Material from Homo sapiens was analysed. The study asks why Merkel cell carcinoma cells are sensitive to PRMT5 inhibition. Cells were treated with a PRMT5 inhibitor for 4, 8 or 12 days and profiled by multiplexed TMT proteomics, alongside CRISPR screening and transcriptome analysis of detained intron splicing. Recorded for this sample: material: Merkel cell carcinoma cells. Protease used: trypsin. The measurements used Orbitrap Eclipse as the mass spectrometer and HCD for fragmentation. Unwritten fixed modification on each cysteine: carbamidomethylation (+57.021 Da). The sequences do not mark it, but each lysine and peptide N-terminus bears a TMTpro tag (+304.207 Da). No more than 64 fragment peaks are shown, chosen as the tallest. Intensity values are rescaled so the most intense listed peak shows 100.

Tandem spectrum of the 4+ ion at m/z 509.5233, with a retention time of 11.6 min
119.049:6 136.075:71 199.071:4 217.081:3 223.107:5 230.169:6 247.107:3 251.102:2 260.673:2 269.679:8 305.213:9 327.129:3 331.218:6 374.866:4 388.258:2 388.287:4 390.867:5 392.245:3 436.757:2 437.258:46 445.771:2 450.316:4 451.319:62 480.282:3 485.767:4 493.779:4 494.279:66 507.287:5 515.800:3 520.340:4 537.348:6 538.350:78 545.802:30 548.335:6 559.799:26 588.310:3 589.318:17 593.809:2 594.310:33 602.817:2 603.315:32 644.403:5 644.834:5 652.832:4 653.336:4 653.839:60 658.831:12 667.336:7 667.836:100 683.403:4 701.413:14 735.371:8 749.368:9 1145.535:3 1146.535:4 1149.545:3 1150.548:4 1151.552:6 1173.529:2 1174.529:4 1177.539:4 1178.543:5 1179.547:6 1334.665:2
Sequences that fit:
1) SIRPDNMSEYSK [0.99]
PTMs: only the fixed ones | Precursor mass error: -3.0 ppm | Intensity explained: 71% | Backbone bonds with an ion: 9 of 11 | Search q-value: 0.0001
Marked peaks: y1 at 451.319, y2 at 538.350, y2(2+) at 269.679, y3 at 701.413, b1 at 392.245, b3(2+) at 331.218, b5(2+) at 437.258, b6(2+) at 494.279, b7(2+) at 559.799, b8(2+) at 603.315, b9 at 1334.665, b9(2+) at 667.836, b10(2+) at 749.368, y2-H2O at 520.340, y2-H2O(2+) at 260.673, y3-H2O at 683.403, y7-NH3 at 1145.535, b3-NH3 at 644.403, b6-NH3(2+) at 485.767, b8-H2O(2+) at 594.310, b9-H2O(2+) at 658.831, internal SE-H2O at 199.071, internal SE at 217.081, internal YS-CO at 223.107, internal YS at 251.102, internal PDN at 327.129, Imm-Y at 136.075, whole tag at 305.213